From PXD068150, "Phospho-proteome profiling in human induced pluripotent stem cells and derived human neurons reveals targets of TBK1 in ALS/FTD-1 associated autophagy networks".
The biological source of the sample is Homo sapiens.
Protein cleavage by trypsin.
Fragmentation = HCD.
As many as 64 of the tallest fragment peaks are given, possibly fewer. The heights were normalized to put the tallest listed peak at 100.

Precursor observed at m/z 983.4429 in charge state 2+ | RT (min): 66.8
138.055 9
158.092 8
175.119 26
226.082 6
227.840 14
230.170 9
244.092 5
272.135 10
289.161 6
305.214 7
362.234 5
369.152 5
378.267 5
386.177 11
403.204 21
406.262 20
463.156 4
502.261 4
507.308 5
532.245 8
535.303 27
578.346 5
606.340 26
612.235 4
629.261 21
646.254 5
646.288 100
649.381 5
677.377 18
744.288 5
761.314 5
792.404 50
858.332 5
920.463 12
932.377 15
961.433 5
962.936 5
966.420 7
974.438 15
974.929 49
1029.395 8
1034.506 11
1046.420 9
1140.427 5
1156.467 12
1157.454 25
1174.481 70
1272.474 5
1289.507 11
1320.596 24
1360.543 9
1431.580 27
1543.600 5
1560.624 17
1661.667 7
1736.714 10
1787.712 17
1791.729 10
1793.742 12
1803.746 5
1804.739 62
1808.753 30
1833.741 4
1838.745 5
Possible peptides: {"(tmtpro)-TEAADQNGNDNENNR": "secure, 99%"}
PTMs: a TMTpro tag on the N-terminus
Calculated monoisotopic mass: 1964.8745 Da
Mass error: -1.6 ppm
Intensity explained: 74%
Backbone bonds with an ion: 13 of 14
Protein: A-kinase anchor protein 7 isoforms alpha and beta (AKAP7, O43687)
Taxon: Homo sapiens
Observed mass: 1964.871 Da
Order not fixed by the main ion series: G8-N9
Fragment matches: 158.092 (y1-NH3), 175.119 (y1), 244.092 (int. DQ), 272.135 (y2-NH3), 289.161 (y2), 305.214 (intact tag), 378.267 (a1), 386.177 (y3-NH3), 403.204 (y3), 406.262 (b1), 507.308 (a2), 532.245 (y4), 535.303 (b2), 578.346 (a3), 606.340 (b3), 629.261 (y5-NH3), 646.288 (y5), 649.381 (a4), 677.377 (b4), 744.288 (y6-NH3), 761.314 (y6), 792.404 (b5), 858.332 (y7-NH3), 920.463 (b6), 932.377 (y8), 974.438 (prec-H2O 2+), 974.929 (prec-NH3 2+), 1029.395 (y9-NH3), 1034.506 (b7), 1046.420 (y9), 1156.467 (y10-H2O), 1157.454 (y10-NH3), 1174.481 (y10), 1272.474 (y11-NH3), 1289.507 (y11), 1320.596 (b10), 1360.543 (y12), 1431.580 (y13), 1543.600 (y14-NH3), 1560.624 (y14)